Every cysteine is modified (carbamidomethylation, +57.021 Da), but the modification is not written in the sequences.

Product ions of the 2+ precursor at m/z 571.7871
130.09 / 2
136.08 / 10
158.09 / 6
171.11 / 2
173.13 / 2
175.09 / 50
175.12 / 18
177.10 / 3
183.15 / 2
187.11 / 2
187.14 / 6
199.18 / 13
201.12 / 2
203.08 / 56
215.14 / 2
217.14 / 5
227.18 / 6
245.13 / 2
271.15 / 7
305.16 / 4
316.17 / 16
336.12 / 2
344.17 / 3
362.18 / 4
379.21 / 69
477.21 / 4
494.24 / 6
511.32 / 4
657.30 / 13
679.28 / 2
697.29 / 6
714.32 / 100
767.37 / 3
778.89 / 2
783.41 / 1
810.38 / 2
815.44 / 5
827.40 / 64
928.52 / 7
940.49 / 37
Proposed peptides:
#1 AMLLGYDGFR: 0.99
PTMs: none
Theoretical neutral mass: 1141.5590 Da
Share of listed intensity explained: 90%
Measured neutral mass: 1141.560 Da
Residues the ladder does not order: A1-M2, G8-F9
Identified fragments:
136.08	imm(Y)
158.09	y1-NH3
171.11	internal LG
175.09	a2
175.12	y1
199.18	internal LL-CO
203.08	b2
217.14	internal ML-CO
227.18	internal LL
245.13	internal ML
305.16	y2-NH3
316.17	b3
336.12	internal GYD
362.18	y3-NH3
379.21	y3
477.21	y4-NH3
494.24	y4
657.30	y5
697.29	y6-NH3
714.32	y6
810.38	y7-NH3
827.40	y7
940.49	y8

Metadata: Taxonomy: Cajanus cajan. Conditions of this sample: material: leaf. Enzyme used for proteolysis: trypsin. The peptides were measured on Q Exactive HF.